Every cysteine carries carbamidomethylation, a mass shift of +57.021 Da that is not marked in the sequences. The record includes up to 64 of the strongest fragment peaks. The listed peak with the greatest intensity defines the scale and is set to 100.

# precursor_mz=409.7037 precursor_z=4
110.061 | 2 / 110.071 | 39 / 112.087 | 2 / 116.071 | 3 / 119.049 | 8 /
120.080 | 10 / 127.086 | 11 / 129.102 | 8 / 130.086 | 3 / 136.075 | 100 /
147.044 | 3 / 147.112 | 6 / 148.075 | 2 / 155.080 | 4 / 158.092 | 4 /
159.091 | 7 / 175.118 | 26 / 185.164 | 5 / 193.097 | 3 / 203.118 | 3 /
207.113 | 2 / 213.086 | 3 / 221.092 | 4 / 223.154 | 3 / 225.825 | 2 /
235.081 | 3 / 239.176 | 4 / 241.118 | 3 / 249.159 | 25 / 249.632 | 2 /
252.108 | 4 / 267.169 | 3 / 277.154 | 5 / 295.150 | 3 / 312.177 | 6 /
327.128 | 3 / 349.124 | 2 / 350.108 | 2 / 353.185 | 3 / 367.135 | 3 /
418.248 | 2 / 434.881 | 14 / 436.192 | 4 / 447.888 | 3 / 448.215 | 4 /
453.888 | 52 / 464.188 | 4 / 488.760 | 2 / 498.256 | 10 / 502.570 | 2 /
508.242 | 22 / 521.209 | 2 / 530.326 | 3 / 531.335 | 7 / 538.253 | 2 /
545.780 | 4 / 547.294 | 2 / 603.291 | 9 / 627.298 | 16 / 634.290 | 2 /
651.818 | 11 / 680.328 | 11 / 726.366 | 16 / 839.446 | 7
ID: LYGPDNHLVEWHR 99%
Modified residues: none
Backbone bonds with an ion: 12 of 12
Precursor neutral mass: 1634.786 Da
Stretches of unproven order: none
Annotated peaks: immonium H = 110.071; immonium R-NH3 = 112.087; int GP-CO = 127.086; immonium Y = 136.075; int GP = 155.080; y1-NH3 = 158.092; immonium W = 159.091; y1 = 175.118; int YG-CO = 193.097; int PD = 213.086; int YG = 221.092; y3-NH3²⁺ = 241.118; a2 = 249.159; y3²⁺ = 249.632; int NH = 252.108; b2 = 277.154; y2-NH3 = 295.150; y2 = 312.177; int PDN = 327.128; int DNH = 367.135; y10³⁺ = 434.881; y11³⁺ = 453.888; int PDNH = 464.188; y7²⁺ = 488.760; y3 = 498.256; y12³⁺ = 508.242; y8²⁺ = 545.780; y9²⁺ = 603.291; y4 = 627.298; y10²⁺ = 651.818; y11²⁺ = 680.328; y5 = 726.366; y6 = 839.446

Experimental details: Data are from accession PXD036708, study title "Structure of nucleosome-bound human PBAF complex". The sample originates from Homo sapiens. Conditions of this sample: strain: Expi293F; material: purified recombinant PBAF complex bound to acetylated nucleosome; treatment: DSS cross-linking with ADP-BeF3. Enzymatic digestion was performed using trypsin. Acquisition details: instrument Q Exactive, fragmentation HCD.